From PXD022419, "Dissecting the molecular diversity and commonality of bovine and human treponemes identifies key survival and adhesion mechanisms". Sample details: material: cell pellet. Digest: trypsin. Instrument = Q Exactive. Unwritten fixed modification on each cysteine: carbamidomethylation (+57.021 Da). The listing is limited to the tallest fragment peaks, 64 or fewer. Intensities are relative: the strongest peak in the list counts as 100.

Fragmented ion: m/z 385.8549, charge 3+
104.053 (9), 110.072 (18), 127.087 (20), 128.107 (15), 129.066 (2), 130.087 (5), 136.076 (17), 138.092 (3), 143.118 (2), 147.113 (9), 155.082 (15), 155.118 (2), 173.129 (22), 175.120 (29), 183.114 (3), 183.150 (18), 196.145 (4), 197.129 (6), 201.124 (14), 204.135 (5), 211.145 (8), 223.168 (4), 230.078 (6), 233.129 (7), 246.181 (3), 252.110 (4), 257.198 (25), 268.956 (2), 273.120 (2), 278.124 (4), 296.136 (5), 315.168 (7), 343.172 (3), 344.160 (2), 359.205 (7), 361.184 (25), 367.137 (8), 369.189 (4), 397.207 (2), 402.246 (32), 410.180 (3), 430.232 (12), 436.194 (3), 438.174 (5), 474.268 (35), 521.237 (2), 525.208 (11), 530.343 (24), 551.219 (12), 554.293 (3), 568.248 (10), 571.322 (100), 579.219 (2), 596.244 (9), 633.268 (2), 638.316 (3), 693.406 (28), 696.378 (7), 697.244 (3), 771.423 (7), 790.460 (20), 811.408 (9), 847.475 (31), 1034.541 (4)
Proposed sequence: no confident match
Observed mass: 1154.543 Da
Part of the spectrum fits: SAHNDAVGPYKGGIR/4 at m/z 386.20, with 175.120 y1 | 296.136 b3 | 402.246 y4 | 410.180 b4 | 525.208 b5 | 530.343 y5 | 596.244 b6 | 693.406 y6 | 790.460 y7 | 847.475 y8